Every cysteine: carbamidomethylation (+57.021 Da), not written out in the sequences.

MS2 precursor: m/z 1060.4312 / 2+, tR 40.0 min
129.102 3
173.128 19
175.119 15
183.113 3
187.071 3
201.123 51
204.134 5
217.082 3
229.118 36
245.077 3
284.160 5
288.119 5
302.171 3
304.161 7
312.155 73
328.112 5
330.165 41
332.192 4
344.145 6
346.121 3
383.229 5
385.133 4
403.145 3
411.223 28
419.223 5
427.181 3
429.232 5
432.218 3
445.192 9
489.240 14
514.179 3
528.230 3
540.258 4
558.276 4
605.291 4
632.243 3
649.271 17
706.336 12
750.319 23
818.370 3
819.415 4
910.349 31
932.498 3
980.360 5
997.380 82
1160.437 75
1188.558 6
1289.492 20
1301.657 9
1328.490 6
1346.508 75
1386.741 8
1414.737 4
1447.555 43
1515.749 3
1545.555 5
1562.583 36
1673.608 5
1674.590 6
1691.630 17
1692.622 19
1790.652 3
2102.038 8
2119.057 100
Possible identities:
  DLTVEDTGEYSCTCGQER (99%)
Mods: only the fixed ones; Intensity explained: 76%; Protein match: Obscurin (Obscn, A2AAJ9); Position in protein: 4806-4823; Measured neutral mass: 2118.848 Da
Assignments: y1 (175.119), int. GE (187.071), a2 (201.123), int. DT (217.082), b2 (229.118), int. ED (245.077), int. TGE (288.119), a3 (302.171), y2 (304.161), b3-H2O (312.155), b3 (330.165), int. VED (344.145), int. EDTG (403.145), b4-H2O (411.223), b4 (429.232), y3 (432.218), int. TVED (445.192), y4 (489.240), b5 (558.276), y5-NH3 (632.243), y5 (649.271), y6 (750.319), y7 (910.349), y8-NH3 (980.360), y8 (997.380), y9 (1160.437), y10 (1289.492), y11-H2O (1328.490), y11 (1346.508), y12 (1447.555), y13-NH3 (1545.555), y13 (1562.583), y14-H2O (1673.608), y14-NH3 (1674.590), y14 (1691.630), y14 M+1 (1692.622)

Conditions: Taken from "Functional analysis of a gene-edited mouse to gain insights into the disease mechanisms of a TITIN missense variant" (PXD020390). The sample is from Mus musculus. Sample conditions: material: heart. Protein cleavage by trypsin. Which instrument? Q Exactive.